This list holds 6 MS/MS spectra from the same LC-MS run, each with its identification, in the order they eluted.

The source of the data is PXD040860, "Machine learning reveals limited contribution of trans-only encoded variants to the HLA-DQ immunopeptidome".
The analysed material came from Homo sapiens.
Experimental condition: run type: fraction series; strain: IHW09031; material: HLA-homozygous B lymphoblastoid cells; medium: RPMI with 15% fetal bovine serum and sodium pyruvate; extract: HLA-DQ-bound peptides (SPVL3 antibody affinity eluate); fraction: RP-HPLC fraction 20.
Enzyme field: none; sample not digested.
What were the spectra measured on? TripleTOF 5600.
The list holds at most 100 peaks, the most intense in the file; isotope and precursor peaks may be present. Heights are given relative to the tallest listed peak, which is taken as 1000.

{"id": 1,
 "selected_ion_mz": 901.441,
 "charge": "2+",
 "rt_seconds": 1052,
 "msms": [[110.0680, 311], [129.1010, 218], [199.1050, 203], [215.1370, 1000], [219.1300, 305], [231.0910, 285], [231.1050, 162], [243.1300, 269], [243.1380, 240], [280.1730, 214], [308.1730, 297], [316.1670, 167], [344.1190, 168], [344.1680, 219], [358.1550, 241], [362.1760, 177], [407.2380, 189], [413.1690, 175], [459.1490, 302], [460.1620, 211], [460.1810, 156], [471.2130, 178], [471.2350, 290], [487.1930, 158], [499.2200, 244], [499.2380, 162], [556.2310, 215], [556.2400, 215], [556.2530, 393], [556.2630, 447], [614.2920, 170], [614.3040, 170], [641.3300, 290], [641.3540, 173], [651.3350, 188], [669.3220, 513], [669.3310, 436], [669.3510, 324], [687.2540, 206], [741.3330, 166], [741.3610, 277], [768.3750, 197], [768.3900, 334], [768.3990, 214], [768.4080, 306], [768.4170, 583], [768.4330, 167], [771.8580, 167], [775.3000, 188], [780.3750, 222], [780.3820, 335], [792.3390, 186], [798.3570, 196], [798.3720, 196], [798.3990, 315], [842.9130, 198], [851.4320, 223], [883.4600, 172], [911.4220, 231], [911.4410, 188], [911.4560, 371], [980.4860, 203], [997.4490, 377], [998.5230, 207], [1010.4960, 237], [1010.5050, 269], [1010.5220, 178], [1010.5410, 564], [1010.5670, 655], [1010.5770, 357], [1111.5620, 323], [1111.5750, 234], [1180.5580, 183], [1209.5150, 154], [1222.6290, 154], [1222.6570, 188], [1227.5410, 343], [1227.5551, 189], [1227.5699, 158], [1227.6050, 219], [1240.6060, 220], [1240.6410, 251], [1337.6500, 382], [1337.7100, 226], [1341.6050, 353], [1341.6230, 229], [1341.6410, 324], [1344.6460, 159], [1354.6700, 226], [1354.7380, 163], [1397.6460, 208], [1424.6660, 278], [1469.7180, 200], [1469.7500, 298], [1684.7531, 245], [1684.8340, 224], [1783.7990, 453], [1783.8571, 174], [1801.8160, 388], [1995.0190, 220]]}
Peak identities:
219.1300,y2
792.3390,y7
780.3750,y14^2
243.1300,b2
741.3610,b6
798.3720,b7
911.4560,b8
1010.5220,b9
1111.5750,b10
1240.6060,b11
1354.6700,b12
1469.7180,b13
1684.7531,b15
842.9130,b15^2
775.3000,y7-17
1180.5580,y11-18
1344.6460,y12-17
771.8580,y14-17^2
1222.6290,b11-18
1337.6500,b12-17
669.3220,b12-17^2
215.1370,a2
883.4600,a8
308.1730,internal HGI
344.1190,internal NDN
358.1550,internal YHG
407.2380,internal HGIV
460.1620,internal TEND
471.2350,internal YHGI
499.2200,internal PTYH
556.2530,internal PTYHG
669.3310,internal PTYHGI
110.0680,Imm-H
Matches: {"LEPTYHGIVTENDNTV": "very strong"}
Formula: C78H120N20O29; Taxon: Homo sapiens; Order not shown by the fragments: L1-E2, P3-H6

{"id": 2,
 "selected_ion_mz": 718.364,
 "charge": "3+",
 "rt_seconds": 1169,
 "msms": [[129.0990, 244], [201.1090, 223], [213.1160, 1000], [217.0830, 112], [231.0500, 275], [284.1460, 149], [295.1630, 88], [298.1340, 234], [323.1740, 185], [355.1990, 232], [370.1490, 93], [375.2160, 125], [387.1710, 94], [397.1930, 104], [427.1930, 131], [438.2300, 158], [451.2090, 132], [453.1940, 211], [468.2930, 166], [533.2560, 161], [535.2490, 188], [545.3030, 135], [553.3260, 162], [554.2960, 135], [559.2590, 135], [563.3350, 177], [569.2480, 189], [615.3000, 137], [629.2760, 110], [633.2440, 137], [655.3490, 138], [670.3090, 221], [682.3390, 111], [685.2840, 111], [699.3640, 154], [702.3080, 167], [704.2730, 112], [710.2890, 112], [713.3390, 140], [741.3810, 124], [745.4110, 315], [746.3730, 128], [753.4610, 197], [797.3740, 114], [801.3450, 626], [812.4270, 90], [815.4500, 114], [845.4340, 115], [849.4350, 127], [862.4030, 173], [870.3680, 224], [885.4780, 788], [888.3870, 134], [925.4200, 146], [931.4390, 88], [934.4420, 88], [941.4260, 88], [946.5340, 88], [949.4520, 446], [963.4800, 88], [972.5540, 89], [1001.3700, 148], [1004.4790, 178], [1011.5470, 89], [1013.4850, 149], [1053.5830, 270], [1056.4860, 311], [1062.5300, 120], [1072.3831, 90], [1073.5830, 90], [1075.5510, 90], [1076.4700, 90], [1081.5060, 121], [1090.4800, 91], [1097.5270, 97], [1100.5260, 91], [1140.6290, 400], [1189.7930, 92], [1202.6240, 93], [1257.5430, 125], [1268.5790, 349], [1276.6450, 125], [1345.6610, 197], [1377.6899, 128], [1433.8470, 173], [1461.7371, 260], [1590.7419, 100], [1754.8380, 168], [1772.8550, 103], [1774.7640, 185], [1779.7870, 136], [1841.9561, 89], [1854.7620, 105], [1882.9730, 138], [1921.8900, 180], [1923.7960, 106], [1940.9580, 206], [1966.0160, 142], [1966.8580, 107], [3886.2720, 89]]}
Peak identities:
213.1160,y2
1013.4850,y9
1100.5260,y10
1268.5790,y12
1590.7419,y15
563.3350,b6
885.4780,b9
1053.5830,b11
1140.6290,b12
1940.9580,b19
1772.8550,y17-18
545.3030,b6-18
323.1740,internal PPQ
427.1930,internal PAEE
670.3090,internal PAEEDK
Matches: {"APPPLSPPQPASPAEEDKMPP": "strong"}
Formula: C96H149N23O31S; Taxon: Homo sapiens; Order not shown by the fragments: A1-S6, P7-Q9, P10-A11, P13-M19

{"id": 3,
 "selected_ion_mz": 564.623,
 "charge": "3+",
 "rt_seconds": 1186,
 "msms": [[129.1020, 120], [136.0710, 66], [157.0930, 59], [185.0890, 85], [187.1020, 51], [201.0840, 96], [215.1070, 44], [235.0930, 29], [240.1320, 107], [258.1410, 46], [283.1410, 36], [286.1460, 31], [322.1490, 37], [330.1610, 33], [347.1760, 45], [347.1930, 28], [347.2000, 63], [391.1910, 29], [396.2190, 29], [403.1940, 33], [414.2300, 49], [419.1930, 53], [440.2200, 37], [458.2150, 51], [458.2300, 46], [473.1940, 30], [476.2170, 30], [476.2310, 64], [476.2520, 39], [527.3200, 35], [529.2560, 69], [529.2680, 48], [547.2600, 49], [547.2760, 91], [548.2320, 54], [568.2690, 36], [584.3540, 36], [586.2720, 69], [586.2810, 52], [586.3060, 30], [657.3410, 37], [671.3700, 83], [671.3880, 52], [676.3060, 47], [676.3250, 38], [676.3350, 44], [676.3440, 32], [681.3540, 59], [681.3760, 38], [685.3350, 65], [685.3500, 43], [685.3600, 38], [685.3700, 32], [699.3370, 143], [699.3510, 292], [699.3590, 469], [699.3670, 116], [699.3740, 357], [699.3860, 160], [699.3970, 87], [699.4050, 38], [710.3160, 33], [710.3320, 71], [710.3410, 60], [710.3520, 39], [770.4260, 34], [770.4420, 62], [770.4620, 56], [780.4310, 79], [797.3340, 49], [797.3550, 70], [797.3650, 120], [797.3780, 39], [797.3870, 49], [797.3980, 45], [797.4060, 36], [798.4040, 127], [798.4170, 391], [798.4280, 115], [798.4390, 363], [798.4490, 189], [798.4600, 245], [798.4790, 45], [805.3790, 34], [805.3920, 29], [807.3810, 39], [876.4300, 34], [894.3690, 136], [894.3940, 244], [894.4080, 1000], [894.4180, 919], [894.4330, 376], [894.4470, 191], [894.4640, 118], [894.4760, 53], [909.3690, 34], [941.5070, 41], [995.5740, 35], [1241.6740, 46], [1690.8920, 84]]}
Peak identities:
347.1930,y3
476.2310,y4
547.2760,y5
710.3320,y6
797.3650,y7
894.4180,y8
414.2300,b4
529.2560,b5
586.2810,b6
699.3670,b7
798.4390,b8
201.0840,y2-18
330.1610,y3-17
458.2300,y4-18
876.4300,y8-18
283.1410,b3-18
396.2190,b4-18
568.2690,b6-18
681.3540,b7-18
780.4310,b8-18
671.3700,a7
770.4420,a8
419.1930,internal PSYA
548.2320,internal PSYAE
676.3250,internal PSYAEK
Matches: {"DGKLDGLVPSYAEKEA": "very strong"}
Formula: C74H118N18O27; Taxon: Homo sapiens; Order not shown by the fragments: D1-L4, K14-A16

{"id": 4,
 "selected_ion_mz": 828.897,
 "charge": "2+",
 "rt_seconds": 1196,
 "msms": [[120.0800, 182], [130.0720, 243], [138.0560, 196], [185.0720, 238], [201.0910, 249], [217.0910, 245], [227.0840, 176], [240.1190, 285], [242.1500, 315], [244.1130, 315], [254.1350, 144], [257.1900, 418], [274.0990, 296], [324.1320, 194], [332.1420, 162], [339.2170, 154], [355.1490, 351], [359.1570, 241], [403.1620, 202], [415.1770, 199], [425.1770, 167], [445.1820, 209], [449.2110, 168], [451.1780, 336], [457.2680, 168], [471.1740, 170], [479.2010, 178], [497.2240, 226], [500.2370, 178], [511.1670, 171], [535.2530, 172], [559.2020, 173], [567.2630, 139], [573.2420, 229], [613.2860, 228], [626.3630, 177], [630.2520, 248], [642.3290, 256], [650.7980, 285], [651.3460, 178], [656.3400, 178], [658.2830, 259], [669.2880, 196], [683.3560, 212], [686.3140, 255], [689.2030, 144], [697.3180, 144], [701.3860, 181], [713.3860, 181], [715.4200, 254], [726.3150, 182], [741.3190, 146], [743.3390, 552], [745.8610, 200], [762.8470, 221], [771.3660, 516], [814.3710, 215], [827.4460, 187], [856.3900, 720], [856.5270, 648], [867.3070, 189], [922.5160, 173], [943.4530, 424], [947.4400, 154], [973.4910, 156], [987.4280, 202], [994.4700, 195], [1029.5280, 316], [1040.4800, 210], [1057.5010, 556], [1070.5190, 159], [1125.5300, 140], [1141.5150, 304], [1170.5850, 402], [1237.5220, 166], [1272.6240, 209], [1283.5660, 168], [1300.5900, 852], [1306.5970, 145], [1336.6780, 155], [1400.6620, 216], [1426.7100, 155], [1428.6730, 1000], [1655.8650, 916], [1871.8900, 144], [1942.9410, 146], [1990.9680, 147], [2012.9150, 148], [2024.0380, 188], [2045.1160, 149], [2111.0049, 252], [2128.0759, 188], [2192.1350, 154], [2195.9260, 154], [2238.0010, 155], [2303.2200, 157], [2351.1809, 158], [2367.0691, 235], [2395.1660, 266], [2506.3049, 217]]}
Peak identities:
630.2520,b5
743.3390,b6
943.4530,b8
1057.5010,b9
1300.5900,b11
650.7980,b11^2
771.3660,b13^2
697.3180,y6-17
726.3150,b6-17
1040.4800,b9-17
1283.5660,b11-17
762.8470,b13-17^2
Matches: {"DDQRDLISNNEQLP": "very strong"}
Formula: C67H109N21O28; Taxon: Homo sapiens; Order not shown by the fragments: D1-D5, I7-S8, N10-E11, Q12-L13

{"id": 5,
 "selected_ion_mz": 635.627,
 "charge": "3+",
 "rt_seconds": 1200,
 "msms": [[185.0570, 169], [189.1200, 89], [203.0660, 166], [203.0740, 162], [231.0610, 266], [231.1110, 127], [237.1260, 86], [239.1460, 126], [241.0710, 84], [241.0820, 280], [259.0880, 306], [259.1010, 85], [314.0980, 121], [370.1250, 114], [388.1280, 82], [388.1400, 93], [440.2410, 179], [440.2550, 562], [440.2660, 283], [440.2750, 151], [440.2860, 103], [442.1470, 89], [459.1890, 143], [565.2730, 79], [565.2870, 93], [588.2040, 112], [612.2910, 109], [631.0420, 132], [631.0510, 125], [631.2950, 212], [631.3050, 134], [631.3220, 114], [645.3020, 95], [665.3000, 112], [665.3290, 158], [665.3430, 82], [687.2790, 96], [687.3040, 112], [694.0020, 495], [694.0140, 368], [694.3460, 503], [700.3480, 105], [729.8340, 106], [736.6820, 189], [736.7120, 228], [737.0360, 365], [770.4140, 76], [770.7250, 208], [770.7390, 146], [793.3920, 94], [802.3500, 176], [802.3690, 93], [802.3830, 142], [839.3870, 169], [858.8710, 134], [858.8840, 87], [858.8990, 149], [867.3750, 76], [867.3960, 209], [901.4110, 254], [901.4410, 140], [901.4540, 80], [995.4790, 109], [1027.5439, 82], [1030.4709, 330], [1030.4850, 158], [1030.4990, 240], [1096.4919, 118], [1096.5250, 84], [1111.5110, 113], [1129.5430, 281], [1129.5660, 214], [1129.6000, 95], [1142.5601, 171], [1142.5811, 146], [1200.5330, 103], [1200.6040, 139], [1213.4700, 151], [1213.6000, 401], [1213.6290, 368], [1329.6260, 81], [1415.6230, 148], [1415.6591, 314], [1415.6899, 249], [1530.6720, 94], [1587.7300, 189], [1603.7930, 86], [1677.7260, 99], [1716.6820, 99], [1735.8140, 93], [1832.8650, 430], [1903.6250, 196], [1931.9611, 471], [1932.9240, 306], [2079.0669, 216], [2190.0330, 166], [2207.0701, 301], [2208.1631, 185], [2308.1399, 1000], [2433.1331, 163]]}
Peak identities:
189.1200,y2
802.3500,b8
901.4410,b9
1030.4709,b10
1129.5430,b11
565.2730,b11^2
1200.6040,b12
1329.6260,b13
665.3000,b13^2
729.8340,b14^2
1587.7300,b15
1716.6820,b16
858.8710,b16^2
687.2790,y6-18
442.1470,b5-18
1111.5110,b11-18
Matches: {"ADGSEDKVVEVAEEEEVA": "strong"}
Formula: C78H125N19O36; Taxon: Homo sapiens; Order not shown by the fragments: A1-V8, V17-A18
Another precursor seems to contribute: DDTQFVRFDSDAASQRMEPRAP [z=4] - b2 231.0610, y4 440.2660, y6 700.3480, y10 1142.5811, y11 1213.6000, y13 1415.6591, y17 1932.9240

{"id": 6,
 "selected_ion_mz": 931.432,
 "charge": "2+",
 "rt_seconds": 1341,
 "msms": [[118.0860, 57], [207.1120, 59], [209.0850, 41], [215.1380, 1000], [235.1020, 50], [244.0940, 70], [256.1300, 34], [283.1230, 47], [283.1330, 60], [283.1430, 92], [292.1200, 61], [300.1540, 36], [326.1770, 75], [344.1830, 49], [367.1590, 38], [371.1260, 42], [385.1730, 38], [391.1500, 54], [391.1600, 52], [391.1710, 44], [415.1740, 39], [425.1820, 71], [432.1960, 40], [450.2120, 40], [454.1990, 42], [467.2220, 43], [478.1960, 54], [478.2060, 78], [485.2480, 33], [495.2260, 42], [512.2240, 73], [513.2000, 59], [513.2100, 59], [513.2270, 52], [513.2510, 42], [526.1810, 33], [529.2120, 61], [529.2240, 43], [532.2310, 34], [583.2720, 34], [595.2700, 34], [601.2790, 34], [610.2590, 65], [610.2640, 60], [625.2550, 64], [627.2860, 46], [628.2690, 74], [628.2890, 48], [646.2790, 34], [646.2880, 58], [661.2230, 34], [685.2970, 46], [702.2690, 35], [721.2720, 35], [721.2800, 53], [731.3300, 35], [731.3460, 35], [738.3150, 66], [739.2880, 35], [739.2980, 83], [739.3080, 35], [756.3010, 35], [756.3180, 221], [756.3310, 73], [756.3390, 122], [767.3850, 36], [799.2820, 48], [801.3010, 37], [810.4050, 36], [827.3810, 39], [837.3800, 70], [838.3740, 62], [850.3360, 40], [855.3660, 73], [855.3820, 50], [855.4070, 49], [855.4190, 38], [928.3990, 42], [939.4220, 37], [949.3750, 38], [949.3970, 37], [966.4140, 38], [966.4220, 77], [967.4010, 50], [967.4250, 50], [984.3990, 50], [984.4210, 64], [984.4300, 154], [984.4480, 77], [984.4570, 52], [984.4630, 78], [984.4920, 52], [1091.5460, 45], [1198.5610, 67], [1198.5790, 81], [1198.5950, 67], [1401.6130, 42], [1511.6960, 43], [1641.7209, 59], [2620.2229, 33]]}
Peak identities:
118.0860,y1
215.1380,y2
344.1830,y3
1198.5610,y11
235.1020,b2
292.1200,b3
478.1960,b5
326.1770,y3-18
646.2790,b7-18
928.3990,b10-18
1401.6130,b14-18
207.1120,a2
244.0940,internal GAD
283.1430,internal PAN
391.1600,internal FGAD
513.2270,internal PANTE
Matches: {"SFGADSVPANTENEVEPV": "strong"}
Formula: C79H120N20O32; Taxon: Homo sapiens; Order not shown by the fragments: S1-F2, A4-D5, S6-V7, P8-V15